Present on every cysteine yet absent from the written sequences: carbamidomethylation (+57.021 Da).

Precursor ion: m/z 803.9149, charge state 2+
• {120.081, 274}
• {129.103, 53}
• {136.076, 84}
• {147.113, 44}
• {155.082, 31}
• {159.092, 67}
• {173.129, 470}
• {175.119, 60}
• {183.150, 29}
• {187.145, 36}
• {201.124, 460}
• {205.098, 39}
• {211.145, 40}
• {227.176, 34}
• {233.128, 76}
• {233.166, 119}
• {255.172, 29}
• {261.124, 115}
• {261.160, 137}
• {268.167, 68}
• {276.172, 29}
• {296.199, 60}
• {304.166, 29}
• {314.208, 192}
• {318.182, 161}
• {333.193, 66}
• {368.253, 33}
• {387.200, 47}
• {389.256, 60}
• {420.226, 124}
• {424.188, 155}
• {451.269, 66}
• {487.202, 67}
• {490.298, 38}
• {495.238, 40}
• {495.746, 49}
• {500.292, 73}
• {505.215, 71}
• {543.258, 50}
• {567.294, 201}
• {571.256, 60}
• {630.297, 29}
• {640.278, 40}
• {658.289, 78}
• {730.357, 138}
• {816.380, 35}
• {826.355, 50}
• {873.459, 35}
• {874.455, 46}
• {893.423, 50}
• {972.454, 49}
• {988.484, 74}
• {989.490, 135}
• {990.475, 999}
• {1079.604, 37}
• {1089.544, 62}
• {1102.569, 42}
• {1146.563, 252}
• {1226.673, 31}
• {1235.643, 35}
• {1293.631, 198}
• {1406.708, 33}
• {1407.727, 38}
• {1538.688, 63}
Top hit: SILFGVPYYFSWK
Match confidence: 99%
Explained intensity: 77% | Bond coverage: 11 of 12
Fragment ions:
y7	990.475
a2	173.129
b2	201.124
F immonium	120.081
y9	1146.563
y4	567.294
y10	1293.631
b3	314.208
int LFG	318.182
int PYY	424.188
y5	730.357
int LF	261.160
y3	420.226
int LF-CO	233.166
int PY	261.124
Y immonium	136.076
int PYYFS	658.289
int PY-CO	233.128
b5-H2O	500.292
W immonium	159.092
y2	333.193
y8	1089.544
b3-H2O	296.199
int PYYF	571.256
y1-H2O	129.103
y6	893.423
y7-H2O	972.454
y7 2+	495.746
y1	147.113
int FG	205.098
int IL	227.176
y11	1406.708
int FGV	304.166

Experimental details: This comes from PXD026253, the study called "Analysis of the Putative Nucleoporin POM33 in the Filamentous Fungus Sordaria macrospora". The origin of the sample is Sordaria macrospora. The sample: material: mycelium; medium: biomalt maize medium (BMM), liquid; time: 3 days growth; extract: anti-TagRFP-T pulldown, in-gel tryptic digest. The protease here was trypsin. Spectrometer: Q Exactive HF. These are deconvoluted peaks, so an ion of higher charge, the precursor included, can appear at its 1+ m/z.